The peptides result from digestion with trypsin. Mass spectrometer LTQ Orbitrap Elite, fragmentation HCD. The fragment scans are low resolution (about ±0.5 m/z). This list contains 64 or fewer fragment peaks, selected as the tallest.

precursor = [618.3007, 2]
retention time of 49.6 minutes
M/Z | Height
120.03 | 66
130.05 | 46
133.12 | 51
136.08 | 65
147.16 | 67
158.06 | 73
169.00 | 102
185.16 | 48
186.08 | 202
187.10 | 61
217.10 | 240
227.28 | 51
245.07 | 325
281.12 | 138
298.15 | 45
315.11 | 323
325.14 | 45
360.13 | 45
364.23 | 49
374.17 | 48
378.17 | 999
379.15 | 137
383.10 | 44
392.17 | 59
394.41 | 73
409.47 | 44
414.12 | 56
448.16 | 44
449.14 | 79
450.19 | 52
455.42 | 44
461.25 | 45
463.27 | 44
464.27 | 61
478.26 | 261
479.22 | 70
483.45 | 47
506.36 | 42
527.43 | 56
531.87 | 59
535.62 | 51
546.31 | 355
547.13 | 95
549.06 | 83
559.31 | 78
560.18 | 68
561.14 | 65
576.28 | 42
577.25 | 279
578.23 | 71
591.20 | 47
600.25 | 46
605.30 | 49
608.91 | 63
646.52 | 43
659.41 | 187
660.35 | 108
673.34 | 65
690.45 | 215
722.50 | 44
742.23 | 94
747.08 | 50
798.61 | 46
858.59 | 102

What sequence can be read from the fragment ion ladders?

For precursor m/z 618.3007 and charge 2+: neutral mass 1234.587 Da.

Take water plus a proton (19.018) as the start and read the y series from the C-terminus:
y2 281.12: +262.10 = a gap that fits D + F, or D + M(+15.99), or M + M, or V + Y (order open)
y3 378.17: +97.05 = P
y4 449.14: +70.97 = A
y5 546.31: +97.17 = P
y6 659.41: +113.10 = L/I
From the last y ion up to MH+: 576.18 = a gap of unknown composition

b ladder (N-terminus first), start = proton (1.007):
b2 186.08: +185.07 = a gap that fits A + N, or G + K/Q (order open)
b3 315.11: +129.03 = E
b4 478.26: +163.15 = Y
b5 577.25: +98.99 = V
b6 690.45: +113.20 = L/I
b8 858.59: +168.14 = a gap that fits A + P (order open)
MH+ minus water minus the last b ion: 358.99 = a gap of unknown composition

What the steps support is [185.07 Da]EYVLPAP[262.10 Da]; they leave the rest open. L is written for L/I.

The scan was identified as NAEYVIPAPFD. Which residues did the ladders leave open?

- NA: calculated 185.080, observed 185.07
- FD: calculated 262.095, observed 262.10
Calculated mass 1234.587 Da; observed 1234.587 Da.

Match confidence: 99%
Labelled peaks: 378.17 = y3 | 546.31 = y5 | 315.11 = b3 | 577.25 = b5 | 478.26 = b4 | 690.45 = b6 | 186.08 = b2 | 659.41 = y6 | 281.12 = y2 | 379.15 = y3 13C | 858.59 = b8 | 169.00 = b2-NH3 | 547.13 = y5 13C | 449.14 = y4 | 559.31 = b5-H2O | 158.06 = a2 | 578.23 = b5 13C | 479.22 = b4 13C | 120.03 = imm(F) | 136.08 = imm(Y) | 673.34 = b6-NH3 | 360.13 = y3-H2O | 298.15 = b3-NH3 | 461.25 = b4-NH3